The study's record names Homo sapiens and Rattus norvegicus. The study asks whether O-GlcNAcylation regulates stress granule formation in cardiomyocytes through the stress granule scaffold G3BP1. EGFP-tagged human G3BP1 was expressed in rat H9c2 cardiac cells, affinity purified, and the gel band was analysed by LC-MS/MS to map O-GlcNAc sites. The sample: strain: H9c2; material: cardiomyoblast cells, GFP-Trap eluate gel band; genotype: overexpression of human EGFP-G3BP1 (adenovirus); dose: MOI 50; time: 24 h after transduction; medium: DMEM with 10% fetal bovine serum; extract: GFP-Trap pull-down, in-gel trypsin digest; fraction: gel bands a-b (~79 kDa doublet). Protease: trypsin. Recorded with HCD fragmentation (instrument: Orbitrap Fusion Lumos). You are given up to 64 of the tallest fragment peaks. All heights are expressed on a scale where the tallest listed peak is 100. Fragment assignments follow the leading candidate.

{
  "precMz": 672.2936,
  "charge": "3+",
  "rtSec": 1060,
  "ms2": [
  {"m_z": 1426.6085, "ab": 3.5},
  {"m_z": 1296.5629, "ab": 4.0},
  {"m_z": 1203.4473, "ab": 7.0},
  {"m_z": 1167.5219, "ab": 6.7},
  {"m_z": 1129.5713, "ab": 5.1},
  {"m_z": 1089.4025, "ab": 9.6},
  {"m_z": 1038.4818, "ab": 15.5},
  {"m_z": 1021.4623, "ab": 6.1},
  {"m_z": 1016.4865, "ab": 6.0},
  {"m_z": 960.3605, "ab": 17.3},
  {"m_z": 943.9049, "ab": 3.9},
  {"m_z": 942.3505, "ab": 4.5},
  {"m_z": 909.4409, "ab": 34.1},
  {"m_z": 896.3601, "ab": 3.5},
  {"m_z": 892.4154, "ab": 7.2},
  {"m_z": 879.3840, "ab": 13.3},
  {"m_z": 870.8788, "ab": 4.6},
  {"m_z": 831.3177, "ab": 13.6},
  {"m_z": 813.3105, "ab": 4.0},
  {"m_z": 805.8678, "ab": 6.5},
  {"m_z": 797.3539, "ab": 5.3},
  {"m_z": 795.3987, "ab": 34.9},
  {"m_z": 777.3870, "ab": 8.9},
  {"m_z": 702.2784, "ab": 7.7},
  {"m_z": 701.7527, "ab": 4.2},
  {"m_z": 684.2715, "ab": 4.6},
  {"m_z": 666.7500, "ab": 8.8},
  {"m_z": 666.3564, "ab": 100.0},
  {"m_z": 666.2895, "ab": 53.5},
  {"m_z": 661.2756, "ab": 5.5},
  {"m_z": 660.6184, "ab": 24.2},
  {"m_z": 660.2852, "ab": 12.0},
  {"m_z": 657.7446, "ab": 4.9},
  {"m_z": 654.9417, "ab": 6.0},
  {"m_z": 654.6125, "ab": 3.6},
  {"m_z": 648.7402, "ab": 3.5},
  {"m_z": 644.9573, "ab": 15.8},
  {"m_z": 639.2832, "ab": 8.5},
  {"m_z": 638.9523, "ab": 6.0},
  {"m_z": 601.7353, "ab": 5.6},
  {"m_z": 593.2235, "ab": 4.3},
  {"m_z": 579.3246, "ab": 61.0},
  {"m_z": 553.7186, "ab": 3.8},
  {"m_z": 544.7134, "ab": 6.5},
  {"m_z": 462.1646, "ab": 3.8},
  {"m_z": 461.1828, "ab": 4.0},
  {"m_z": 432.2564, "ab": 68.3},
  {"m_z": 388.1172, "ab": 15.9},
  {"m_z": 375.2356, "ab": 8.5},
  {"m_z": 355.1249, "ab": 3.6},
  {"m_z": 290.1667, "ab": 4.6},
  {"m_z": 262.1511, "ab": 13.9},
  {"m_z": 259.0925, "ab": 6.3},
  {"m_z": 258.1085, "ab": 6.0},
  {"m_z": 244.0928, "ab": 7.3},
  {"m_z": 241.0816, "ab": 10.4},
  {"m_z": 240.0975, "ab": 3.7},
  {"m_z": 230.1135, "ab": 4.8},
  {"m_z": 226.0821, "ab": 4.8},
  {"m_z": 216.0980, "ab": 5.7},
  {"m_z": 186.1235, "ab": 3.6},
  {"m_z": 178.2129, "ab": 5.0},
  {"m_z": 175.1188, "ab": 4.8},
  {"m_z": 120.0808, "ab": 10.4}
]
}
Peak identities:
ion	m/z
imm. F	120.0808
y1	175.1188
internal-GK	186.1235
internal-EN-CO	216.0980
internal-EN-H2O	226.0821
a2	230.1135
b2-H2O	240.0975
b2-NH3	241.0816
internal-EN	244.0928
b2	258.1085
internal-EE	259.0925
y2	262.1511
y5 2+	290.1667
y3	375.2356
b3-NH3	388.1172
y4	432.2564
b4	462.1646
b9-H2O 2+	544.7134
b9 2+	553.7186
y5	579.3246
b10-H2O 2+	601.7353
p-H2O 3+	666.2895
y6	666.3564
b11-NH3 2+	666.7500
b6-NH3	702.2784
y7-H2O	777.3870
y7	795.3987
y14-NH3 2+	797.3539
y14 2+	805.8678
b7-NH3	831.3177
y15-NH3 2+	870.8788
y15 2+	879.3840
y8-NH3	892.4154
y8	909.4409
y16 2+	943.9049
b8-NH3	960.3605
y9-NH3	1021.4623
y9	1038.4818
b9-NH3	1089.4025
y10	1167.5219
b10-NH3	1203.4473
y11	1296.5629
Suggested sequence: QEM[Oxidation]GKEEEENESFGLSR
Estimated probability: 0.99
PTMs: oxidation on M3
Molecular formula: C81H127N23O35S
Bond coverage: 15 of 16
From protein: Nexilin (Nexn, Q9Z2J4)
Residues the ladder does not order: K5-E6